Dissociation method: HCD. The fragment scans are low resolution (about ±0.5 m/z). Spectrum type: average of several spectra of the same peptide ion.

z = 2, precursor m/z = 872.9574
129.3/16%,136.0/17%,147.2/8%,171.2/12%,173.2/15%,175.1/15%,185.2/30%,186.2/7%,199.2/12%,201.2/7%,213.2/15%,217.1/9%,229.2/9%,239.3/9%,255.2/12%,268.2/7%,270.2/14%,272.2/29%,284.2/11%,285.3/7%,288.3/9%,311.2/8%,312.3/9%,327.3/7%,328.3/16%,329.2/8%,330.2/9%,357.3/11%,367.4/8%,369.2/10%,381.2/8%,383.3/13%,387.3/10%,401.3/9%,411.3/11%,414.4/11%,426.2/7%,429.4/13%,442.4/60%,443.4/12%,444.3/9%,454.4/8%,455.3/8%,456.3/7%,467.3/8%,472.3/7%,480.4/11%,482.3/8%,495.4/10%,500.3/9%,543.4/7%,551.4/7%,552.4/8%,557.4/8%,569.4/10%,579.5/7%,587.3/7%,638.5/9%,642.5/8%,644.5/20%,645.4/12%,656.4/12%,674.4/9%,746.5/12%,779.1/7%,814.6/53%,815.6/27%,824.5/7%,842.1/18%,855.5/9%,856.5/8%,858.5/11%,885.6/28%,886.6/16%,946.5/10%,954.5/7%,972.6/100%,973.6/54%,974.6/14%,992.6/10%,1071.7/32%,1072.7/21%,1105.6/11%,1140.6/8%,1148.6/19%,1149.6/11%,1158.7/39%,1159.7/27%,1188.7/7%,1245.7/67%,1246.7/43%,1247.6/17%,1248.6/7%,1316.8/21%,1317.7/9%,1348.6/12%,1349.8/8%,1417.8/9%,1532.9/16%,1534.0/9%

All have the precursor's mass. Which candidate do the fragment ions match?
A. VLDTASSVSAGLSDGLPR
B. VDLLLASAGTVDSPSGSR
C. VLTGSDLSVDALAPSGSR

Answer: A
In terms of matched b and y ions, the counts are 22 for A, 3 for B and 6 for C.

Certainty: very strong, 99%
Fragment ions:
175.1 → y1+
272.2 → y2+
442.4 → y4+
557.4 → y5+
644.5 → y6+
814.6 → y8+
885.6 → y9+
972.6 → y10+
1071.7 → y11+
1158.7 → y12+
1245.7 → y13+
1316.8 → y14+
1417.8 → y15+
1532.9 → y16+
213.2 → b2+
328.3 → b3+
429.4 → b4+
500.3 → b5+
587.3 → b6+
674.4 → b7+
1188.7 → b13+
367.4 → y3-H2O+
954.5 → y10-H2O+
1140.6 → y12-H2O+
311.2 → b3-NH3+
411.3 → b4-H2O+
482.3 → b5-H2O+
569.4 → b6-H2O+
656.4 → b7-H2O+
185.2 → a2+
401.3 → a4+
472.3 → a5+
443.4 → y4+ isotope
815.6 → y8+ isotope
886.6 → y9+ isotope
973.6 → y10+ isotope
1072.7 → y11+ isotope
1159.7 → y12+ isotope
1246.7 → y13+ isotope
1317.7 → y14+ isotope
1534.0 → y16+ isotope